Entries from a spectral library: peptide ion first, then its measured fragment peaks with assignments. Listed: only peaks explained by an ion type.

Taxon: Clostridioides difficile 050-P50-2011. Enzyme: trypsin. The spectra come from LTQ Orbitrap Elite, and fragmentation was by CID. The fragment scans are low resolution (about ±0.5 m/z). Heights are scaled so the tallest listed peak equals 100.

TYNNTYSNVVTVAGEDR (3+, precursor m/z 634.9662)
-----
361.2 12 = b3-H2O
419.2 9 = y3
458.2 5 = y4-H2O
476.2 88 = y4
477.3 6 = y4 isotope
529.2 28 = b9^2+ or y5-H2O
547.3 56 = y5
578.9 24 = b10^2+
620.5 24 = b11-H2O^2+
646.3 15 = y6
647.4 6 = y6 isotope
669.8 98 = b12-H2O^2+
678.9 22 = b12^2+
705.6 15 = b13-H2O^2+ or y13^2+
714.4 100 = b13^2+
743.2 9 = b14^2+
747.5 31 = y7
748.5 6 = y7 isotope
757.3 11 = b6
846.5 13 = y8
892.5 8 = y16-H2O^2+
958.5 7 = b8
1057.5 11 = b9
1156.6 7 = b10
1239.6 8 = b11-H2O
-----
Est. probability: 99%